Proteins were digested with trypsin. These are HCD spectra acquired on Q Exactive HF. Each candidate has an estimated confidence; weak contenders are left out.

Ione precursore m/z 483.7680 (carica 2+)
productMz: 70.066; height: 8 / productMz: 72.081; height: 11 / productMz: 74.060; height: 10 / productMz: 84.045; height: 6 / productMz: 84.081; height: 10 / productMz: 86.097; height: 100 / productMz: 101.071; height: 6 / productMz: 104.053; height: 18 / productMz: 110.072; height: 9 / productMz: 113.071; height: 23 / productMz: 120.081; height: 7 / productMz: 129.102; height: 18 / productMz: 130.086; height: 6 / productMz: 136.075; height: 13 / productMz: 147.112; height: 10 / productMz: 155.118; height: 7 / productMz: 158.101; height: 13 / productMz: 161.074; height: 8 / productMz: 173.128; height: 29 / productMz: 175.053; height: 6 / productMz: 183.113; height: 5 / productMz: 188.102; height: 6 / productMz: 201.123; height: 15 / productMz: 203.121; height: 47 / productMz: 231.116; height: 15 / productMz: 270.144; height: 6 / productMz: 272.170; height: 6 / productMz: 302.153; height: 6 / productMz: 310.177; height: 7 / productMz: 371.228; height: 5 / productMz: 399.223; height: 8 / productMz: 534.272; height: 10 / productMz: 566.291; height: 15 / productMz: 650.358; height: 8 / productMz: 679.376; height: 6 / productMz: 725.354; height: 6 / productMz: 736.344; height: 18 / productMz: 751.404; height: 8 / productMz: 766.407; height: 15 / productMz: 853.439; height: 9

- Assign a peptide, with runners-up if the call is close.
  LSSLANAYK
How sure: 0.99
Alternative assignments: -

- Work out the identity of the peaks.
  84.081 imm(K-NH3), 86.097 imm(L/I), 129.102 y1-H2O, 130.086 y1-NH3, 136.075 imm(Y), 147.112 y1, 173.128 a2, 183.113 b2-H2O, 201.123 b2, 270.144 b3-H2O, 310.177 y2, 566.291 y5, 679.376 y6, 766.407 y7, 853.439 y8

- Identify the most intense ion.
  m/z 86.097 is labelled imm(L/I), which refers to the immonium ion of leucine or isoleucine.